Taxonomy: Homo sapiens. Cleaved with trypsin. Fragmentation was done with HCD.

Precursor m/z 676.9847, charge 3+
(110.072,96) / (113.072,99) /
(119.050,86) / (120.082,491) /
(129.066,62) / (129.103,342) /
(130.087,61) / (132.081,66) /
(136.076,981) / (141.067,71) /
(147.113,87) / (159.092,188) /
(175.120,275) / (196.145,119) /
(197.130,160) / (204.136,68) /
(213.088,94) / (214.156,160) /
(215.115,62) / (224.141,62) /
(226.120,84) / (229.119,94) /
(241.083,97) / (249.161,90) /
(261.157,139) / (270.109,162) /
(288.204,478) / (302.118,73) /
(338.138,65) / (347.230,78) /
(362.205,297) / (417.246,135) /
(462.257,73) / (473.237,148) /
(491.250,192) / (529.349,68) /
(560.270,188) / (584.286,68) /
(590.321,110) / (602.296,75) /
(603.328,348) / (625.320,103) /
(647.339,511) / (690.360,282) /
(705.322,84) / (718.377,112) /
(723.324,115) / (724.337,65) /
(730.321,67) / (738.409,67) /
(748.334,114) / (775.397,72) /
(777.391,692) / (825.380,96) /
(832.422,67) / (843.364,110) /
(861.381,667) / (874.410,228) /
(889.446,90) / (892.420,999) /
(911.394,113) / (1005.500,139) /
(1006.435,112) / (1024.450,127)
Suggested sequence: (ac)-AGMKTASGDYIDSSWELR (confidence 99%)
Mods: acetylation on the N-terminus
Molecular formula: C87H133N23O31S
Calculated mass: 2027.9259 Da
Error: +3.2 ppm
Explained intensity: 52%
Cleavages seen: 11 of 17
Taxon: Homo sapiens
Residues the ladder does not order: A1-M3, K4-A6, S7-D9
Peak labels: 175.120 -> y1 +R; 288.204 -> y2 +L; 417.246 -> y3 +E; 603.328 -> y4 +W; 690.360 -> y5 +S; 777.391 -> y6 +S; 892.420 -> y7 +D; 1005.500 -> y8 +I; 302.118 -> b3 +(ac)-AGM; 602.296 -> b6 +KTA; 861.381 -> b9 +SGD; 1024.450 -> b10 +Y; 874.410 -> y7-H2O; 705.322 -> y12-H2O^2; 584.286 -> b6-H2O; 843.364 -> b9-H2O; 1006.435 -> b10-H2O; 229.119 -> internal ID; 136.076 -> imm. Y; 159.092 -> imm. W